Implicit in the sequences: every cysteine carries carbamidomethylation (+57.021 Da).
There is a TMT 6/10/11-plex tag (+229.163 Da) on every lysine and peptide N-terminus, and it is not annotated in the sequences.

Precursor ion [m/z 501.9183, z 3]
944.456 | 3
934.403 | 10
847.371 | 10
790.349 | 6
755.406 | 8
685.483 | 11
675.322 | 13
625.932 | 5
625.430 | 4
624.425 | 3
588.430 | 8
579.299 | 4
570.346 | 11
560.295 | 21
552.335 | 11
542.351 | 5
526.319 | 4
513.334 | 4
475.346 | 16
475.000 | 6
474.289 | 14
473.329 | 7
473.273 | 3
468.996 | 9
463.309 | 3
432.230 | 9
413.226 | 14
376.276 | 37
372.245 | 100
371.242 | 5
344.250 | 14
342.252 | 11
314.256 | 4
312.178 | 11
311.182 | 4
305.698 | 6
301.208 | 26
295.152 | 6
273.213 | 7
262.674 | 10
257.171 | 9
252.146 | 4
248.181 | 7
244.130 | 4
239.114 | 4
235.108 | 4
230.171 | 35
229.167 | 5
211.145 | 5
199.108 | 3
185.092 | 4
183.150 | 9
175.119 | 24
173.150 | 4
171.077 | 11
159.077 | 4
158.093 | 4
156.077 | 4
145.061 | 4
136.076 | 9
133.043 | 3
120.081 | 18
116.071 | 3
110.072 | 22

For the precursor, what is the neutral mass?
M = (m/z − 1.00728) × 3 = 1502.733 Da.

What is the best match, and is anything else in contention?
AAPTSGDN[+0.9840]FTHR [0.99]

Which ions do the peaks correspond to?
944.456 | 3 b8
934.403 | 10 y8
847.371 | 10 y7
790.349 | 6 y6
755.406 | 8 ?
685.483 | 11 ?
675.322 | 13 y5
625.932 | 5 ?
625.430 | 4 ?
624.425 | 3 ?
588.430 | 8 ?
579.299 | 4 ?
570.346 | 11 b4
560.295 | 21 y4
552.335 | 11 b4-H2O
542.351 | 5 a4
526.319 | 4 ?
513.334 | 4 ?
475.346 | 16 ?
475.000 | 6 ?
474.289 | 14 ?
473.329 | 7 ?
473.273 | 3 ?
468.996 | 9 ?
463.309 | 3 ?
432.230 | 9 ?
413.226 | 14 y3
376.276 | 37 ?
372.245 | 100 b2
371.242 | 5 ?
344.250 | 14 a2
342.252 | 11 ?
314.256 | 4 ?
312.178 | 11 y2
311.182 | 4 ?
305.698 | 6 ?
301.208 | 26 b1
295.152 | 6 y2-NH3
273.213 | 7 a1
262.674 | 10 ?
257.171 | 9 ?
252.146 | 4 ?
248.181 | 7 ?
244.130 | 4 ?
239.114 | 4 int(TH)
235.108 | 4 ?
230.171 | 35 intact tag
229.167 | 5 ?
211.145 | 5 ?
199.108 | 3 int(PT)
185.092 | 4 ?
183.150 | 9 ?
175.119 | 24 y1
173.150 | 4 ?
171.077 | 11 ?
159.077 | 4 ?
158.093 | 4 y1-NH3
156.077 | 4 ?
145.061 | 4 int(SG)
136.076 | 9 ?
133.043 | 3 ?
120.081 | 18 immonium F
116.071 | 3 ?
110.072 | 22 immonium H

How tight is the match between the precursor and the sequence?
Error in ppm: +0.9 (calculated m/z 501.9178).

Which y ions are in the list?
y1, y2, y3, y4, y5, y6, y7 and y8.